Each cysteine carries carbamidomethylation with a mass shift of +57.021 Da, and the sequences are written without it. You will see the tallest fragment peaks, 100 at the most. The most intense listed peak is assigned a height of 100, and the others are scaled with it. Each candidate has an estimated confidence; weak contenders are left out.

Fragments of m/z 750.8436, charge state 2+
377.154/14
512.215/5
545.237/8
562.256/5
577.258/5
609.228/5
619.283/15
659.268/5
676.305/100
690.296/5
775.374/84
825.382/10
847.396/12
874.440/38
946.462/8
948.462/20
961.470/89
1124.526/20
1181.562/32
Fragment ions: 562.26 -> y6, 619.28 -> y7 +G, 676.31 -> y8 +G, 775.37 -> y9 +V, 874.44 -> y10 +V, 961.47 -> y11 +S, 1181.56 -> y13 +GY, 825.38 -> b8, 545.24 -> y6-17, 609.23 -> b6-18
Rank 1: DGFGYSVVGGGGSEGR, very high
Modifications: none
Explained intensity: 80%
Backbone bonds with an ion: 7 of 15
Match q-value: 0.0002
From protein: Pentatricopeptide repeat-containing protein At2g30100, chloroplastic (At2g30100, Q0WNN7)
Precursor neutral mass: 1499.673 Da

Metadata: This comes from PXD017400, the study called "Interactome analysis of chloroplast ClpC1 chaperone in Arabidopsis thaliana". Origin (species): Arabidopsis thaliana. Experimental condition: material: rosette leaf, StrepTactin affinity eluate. Proteins were digested with trypsin. The instrument used was Q Exactive.